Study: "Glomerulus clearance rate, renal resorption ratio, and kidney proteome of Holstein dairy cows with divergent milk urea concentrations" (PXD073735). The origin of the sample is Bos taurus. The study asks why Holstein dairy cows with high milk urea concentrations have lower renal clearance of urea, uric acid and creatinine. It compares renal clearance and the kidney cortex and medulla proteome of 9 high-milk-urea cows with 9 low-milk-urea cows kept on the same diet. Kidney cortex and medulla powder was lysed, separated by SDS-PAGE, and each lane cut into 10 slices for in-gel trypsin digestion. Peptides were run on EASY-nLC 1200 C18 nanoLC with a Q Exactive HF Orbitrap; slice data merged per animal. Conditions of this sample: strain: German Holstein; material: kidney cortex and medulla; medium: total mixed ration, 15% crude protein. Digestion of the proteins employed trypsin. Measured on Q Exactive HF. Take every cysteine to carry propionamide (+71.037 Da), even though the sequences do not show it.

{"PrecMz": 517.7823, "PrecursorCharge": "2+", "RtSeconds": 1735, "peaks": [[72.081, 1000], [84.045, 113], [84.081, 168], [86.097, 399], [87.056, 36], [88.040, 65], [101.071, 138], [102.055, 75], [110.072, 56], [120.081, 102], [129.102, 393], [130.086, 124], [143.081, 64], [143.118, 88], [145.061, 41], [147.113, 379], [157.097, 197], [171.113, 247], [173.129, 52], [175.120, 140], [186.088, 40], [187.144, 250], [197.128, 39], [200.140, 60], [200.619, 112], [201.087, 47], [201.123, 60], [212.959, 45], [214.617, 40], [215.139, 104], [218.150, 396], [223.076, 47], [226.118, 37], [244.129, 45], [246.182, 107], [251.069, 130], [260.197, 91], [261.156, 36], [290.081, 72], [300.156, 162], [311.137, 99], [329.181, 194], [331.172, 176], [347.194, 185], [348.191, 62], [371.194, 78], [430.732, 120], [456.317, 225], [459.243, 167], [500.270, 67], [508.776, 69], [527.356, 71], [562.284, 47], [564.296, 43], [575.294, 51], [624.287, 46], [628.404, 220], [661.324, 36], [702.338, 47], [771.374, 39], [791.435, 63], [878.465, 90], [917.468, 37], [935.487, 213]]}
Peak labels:
mz,ion
147.113,y1 +K
246.182,y2 +V
456.317,y4 +PL
527.356,y5 +A
628.404,y6 +T
791.435,y7 +M(diox)
878.465,y8 +S
935.487,y9 +G
157.097,b2 +VG
244.129,b3 +S
130.086,y1-NH3
430.732,y8-H2O^2+
917.468,y9-H2O
459.243,y9-H2O^2+
226.118,b3-H2O
771.374,b8-H2O
129.102,a2
508.776,prec-H2O^2+
145.061,int. GS
223.076,int. SM(diox)-CO
251.069,int. SM(diox)
72.081,Imm-V
84.081,Imm-K-NH3
86.097,Imm-L/I
Best candidate: VGSM(diox)TAPLVK
Conf.: fairly high, 90%
Alternative assignments: n/a
Modified residues: dioxidation on M4
Calculated monoisotopic mass: 1033.5478 Da
Matched intensity: 53%
Bond coverage: 8 of 9
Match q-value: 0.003
Taxon: Bos taurus
Measured neutral mass: 1033.550 Da